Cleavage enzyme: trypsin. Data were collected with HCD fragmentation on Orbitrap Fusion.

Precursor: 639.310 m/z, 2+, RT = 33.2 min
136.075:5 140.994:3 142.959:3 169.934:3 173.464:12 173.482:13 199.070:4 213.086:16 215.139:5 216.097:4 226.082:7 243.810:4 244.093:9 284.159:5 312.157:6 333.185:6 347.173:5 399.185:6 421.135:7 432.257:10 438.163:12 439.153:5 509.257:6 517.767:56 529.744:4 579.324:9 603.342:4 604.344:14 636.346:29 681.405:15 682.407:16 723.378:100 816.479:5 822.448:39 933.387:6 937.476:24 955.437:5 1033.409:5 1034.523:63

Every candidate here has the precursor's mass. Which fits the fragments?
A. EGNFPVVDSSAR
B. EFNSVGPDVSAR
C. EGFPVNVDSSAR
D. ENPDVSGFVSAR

ENPDVSGFVSAR, choice D. Number of matched b and y ions: 1 for A, 2 for B, 1 for C and 10 for D.

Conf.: 99%
Fragment assignments: 213.086 is int. PD, 216.097 is a(2), 226.082 is b(2)-H2O, 244.093 is b(2), 312.157 is int. PDV, 333.185 is y(3), 399.185 is int. PDVS, 432.257 is y(4), 438.163 is b(4)-H2O, 509.257 is y(10)-NH3++, 517.767 is y(10)++, 579.324 is y(5), 636.346 is y(6), 723.378 is y(7), 822.448 is y(8), 937.476 is y(9), 1034.523 is y(10)